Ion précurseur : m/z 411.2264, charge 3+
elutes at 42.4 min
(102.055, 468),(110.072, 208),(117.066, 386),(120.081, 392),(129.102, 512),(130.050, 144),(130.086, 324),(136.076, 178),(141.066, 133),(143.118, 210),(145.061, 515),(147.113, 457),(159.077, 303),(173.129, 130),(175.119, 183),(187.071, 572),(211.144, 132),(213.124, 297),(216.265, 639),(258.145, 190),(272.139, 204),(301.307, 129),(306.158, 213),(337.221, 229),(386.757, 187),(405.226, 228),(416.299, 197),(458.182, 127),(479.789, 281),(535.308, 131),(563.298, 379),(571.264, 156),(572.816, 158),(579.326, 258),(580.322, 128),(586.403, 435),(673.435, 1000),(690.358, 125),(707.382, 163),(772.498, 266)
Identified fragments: 147.113 (y1) | 416.299 (y3) | 586.403 (y5) | 673.435 (y6) | 337.221 (y6 2+) | 772.498 (y7) | 386.757 (y7 2+) | 479.789 (y9 2+) | 572.816 (y11 2+) | 145.061 (b2) | 129.102 (y1-H2O) | 130.086 (y1-NH3) | 535.308 (y10-H2O 2+) | 117.066 (a2) | 405.226 (precursor-H2O 3+) | 159.077 (internal GE-CO) | 187.071 (internal GE) | 258.145 (internal SGL) | 102.055 (imm(E))
Best hit: SGEGEVSGLLRK (prob. 0.99)
Matched intensity: 60%; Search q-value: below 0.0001; Protein match: Transcription intermediary factor 1-beta (Trim28, Q62318); Location: 473-484; Species: Mus musculus

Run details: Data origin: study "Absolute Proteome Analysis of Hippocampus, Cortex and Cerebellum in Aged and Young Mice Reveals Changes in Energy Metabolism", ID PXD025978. Sample species: Mus musculus. Conditions of this sample: strain: C57BL/10J; extract: SDS lysate, MED FASP LysC and trypsin digest. Proteins were cut into peptides with trypsin. Instrument: Q Exactive HF (fragmentation by HCD).